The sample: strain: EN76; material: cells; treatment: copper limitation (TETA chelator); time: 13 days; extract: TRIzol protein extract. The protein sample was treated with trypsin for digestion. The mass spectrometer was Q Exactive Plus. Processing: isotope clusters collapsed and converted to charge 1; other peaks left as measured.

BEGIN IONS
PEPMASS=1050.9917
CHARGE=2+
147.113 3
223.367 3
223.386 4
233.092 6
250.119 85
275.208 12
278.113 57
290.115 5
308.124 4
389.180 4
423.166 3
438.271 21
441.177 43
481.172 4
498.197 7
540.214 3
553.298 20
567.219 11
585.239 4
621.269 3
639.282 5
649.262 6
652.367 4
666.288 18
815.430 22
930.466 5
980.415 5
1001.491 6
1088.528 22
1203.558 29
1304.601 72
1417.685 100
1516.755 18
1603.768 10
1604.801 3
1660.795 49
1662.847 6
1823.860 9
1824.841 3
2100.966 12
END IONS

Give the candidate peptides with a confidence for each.
NYYGSVLTDSADYVDYKK (secure, 99%)

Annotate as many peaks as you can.
y1: 147.113
a2: 250.119
y2: 275.208
b2: 278.113
internal-YGS-H2O: 290.115
internal-YGS: 308.124
b3-H2O: 423.166
y3: 438.271
b3: 441.177
b4-NH3: 481.172
b4: 498.197
y4: 553.298
b5-H2O: 567.219
y5: 652.367
b6-H2O: 666.288
y6: 815.430
y7: 930.466
y8: 1001.491
y9: 1088.528
y10: 1203.558
y11: 1304.601
y12: 1417.685
y13: 1516.755
y15: 1660.795
y16: 1823.860
p: 2100.966

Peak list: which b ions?
b2, b3 and b4.

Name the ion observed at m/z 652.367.
The signal at m/z 652.367 corresponds to y5, namely the last 5 residues (VDYKK), charge 1+.

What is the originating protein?
Putative agmatinase (NVIE_008350, A0A060HHL2), residues 138 to 155.